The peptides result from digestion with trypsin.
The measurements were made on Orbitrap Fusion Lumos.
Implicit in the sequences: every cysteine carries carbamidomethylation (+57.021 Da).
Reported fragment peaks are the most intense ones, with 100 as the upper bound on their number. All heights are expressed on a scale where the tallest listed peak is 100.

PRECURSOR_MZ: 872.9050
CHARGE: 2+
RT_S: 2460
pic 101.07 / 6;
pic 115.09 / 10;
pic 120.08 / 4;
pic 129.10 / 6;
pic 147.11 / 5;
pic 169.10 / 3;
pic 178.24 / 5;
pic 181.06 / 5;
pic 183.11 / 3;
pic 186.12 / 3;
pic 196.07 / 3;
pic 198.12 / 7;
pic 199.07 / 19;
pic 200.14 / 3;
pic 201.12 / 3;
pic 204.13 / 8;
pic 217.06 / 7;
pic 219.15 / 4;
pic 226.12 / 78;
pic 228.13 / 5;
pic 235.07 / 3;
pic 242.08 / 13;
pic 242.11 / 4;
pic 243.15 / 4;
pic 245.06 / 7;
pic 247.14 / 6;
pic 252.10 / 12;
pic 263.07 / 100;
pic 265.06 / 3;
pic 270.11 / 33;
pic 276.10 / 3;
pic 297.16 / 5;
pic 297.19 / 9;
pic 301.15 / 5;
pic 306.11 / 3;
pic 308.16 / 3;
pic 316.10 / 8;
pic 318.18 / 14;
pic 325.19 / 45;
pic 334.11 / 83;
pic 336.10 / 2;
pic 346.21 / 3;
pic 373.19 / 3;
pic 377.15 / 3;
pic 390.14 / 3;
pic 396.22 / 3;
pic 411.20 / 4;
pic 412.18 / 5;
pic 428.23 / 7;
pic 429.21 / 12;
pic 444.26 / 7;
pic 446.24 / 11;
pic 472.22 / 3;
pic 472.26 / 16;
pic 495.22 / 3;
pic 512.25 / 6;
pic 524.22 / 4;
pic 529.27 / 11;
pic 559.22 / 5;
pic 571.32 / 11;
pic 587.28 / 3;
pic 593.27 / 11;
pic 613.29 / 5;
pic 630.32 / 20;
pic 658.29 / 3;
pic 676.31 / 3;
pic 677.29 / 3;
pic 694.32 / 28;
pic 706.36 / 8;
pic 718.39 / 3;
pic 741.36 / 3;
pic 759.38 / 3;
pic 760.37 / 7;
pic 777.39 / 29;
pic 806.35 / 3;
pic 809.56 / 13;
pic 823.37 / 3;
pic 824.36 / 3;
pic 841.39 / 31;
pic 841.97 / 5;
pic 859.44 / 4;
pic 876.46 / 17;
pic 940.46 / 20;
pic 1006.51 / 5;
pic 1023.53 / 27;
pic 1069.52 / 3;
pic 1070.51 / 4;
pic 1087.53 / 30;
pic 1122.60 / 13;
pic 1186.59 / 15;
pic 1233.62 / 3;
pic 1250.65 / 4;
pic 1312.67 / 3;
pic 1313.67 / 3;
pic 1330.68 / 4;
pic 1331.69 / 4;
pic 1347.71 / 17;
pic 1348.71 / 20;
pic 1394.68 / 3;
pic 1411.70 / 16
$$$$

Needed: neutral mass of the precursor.
1743.795 Da, the result of (m/z minus 1.00728) times 2.

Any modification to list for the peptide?
Yes, the peptide has oxidation on M1 and oxidation on M11.

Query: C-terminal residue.
Lysine (K).

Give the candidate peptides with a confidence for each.
M[+15.9949]DAPQVFVFTM[+15.9949]QNGK
Estimated probability: 99%

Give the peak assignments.
147.11: y1, 204.13: y2, 318.18: y3, 446.24: y4, 593.27: y5, 694.32: y6, 841.39: y7, 940.46: y8, 1087.53: y9, 1186.59: y10, 1411.70: y12, 706.36: y12++, 263.07: b2, 334.11: b3, 559.22: b5, 658.29: b6, 129.10: y1-H2O, 186.12: y2-H2O, 301.15: y3-NH3, 428.23: y4-H2O, 429.21: y4-NH3, 529.27: y5-CH4SO, 630.32: y6-CH4SO, 676.31: y6-H2O, 677.29: y6-NH3, 777.39: y7-CH4SO, 823.37: y7-H2O, 824.36: y7-NH3, 876.46: y8-CH4SO, 1023.53: y9-CH4SO, 1069.52: y9-H2O, 1070.51: y9-NH3, 1122.60: y10-CH4SO, 1250.65: y11-CH4SO, 1347.71: y12-CH4SO, 1394.68: y12-NH3, 199.07: b2-CH4SO, 245.06: b2-H2O, 270.11: b3-CH4SO, 316.10: b3-H2O, 495.22: b5-CH4SO, 741.36: b7-CH4SO, 235.07: a2, 306.11: a3, 169.10: internal AP, 198.12: internal PQ-CO, 200.14: internal QV-CO, 219.15: internal VF-CO, 226.12: internal PQ, 228.13: internal QV, 247.14: internal VF, 276.10: internal M[+15.9949]Q, 297.16: internal APQ, 325.19: internal PQV, 346.21: internal VFV, 377.15: internal TM[+15.9949]Q, 390.14: internal M[+15.9949]QN, 396.22: internal APQV, 412.18: internal DAPQ, 472.26: internal PQVF, 524.22: internal FTM[+15.9949]Q, 571.32: internal PQVFV, 718.39: internal PQVFVF, 101.07: imm Q, 120.08: imm F, 1348.71: y12-CH4SO isotope